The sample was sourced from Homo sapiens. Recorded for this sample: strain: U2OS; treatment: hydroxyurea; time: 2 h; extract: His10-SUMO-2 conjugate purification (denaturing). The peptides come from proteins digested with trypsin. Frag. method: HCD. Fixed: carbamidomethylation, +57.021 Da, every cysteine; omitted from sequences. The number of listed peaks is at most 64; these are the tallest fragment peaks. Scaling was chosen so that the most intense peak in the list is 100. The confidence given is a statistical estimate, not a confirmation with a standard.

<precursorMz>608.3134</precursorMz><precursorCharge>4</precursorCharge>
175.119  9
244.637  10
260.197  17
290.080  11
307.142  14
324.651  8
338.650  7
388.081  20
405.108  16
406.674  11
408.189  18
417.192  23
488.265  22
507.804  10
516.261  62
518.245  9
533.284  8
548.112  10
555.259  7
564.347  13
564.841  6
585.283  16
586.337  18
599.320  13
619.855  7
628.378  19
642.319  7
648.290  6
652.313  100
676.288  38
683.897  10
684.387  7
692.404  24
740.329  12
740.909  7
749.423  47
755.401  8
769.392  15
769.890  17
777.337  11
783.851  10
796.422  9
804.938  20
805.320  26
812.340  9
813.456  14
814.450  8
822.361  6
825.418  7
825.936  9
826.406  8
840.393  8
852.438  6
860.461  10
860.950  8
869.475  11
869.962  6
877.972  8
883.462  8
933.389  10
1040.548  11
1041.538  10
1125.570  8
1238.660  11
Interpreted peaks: 260.20 (y2); 290.08 (internal CE); 338.65 (b5^2+); 417.19 (b3); 488.27 (a4); 507.80 (y8^2+); 516.26 (b4); 564.35 (y9^2+); 619.86 (y10-NH3^2+); 628.38 (y10^2+); 676.29 (b5); 683.90 (y11-NH3^2+); 692.40 (y11^2+); 740.91 (y12-NH3^2+); 749.42 (y12^2+); 777.34 (a6); 804.94 (y13-NH3^2+); 805.32 (b6); 813.46 (y13^2+); 869.48 (y14-NH3^2+); 877.97 (y14^2+); 933.39 (b7)
Potential peptides: {"MREVCEQNQQLLRENEIIK": "confident, 99%"}
Modifications: only the fixed ones
Chemical formula: C100H172N32O34S2
Error: +3.7 ppm
Protein: Chromosome-associated kinesin KIF4A (KIF4A, O95239)
Order not fixed by the main ion series: M1-E3, L12-I17, I18-K19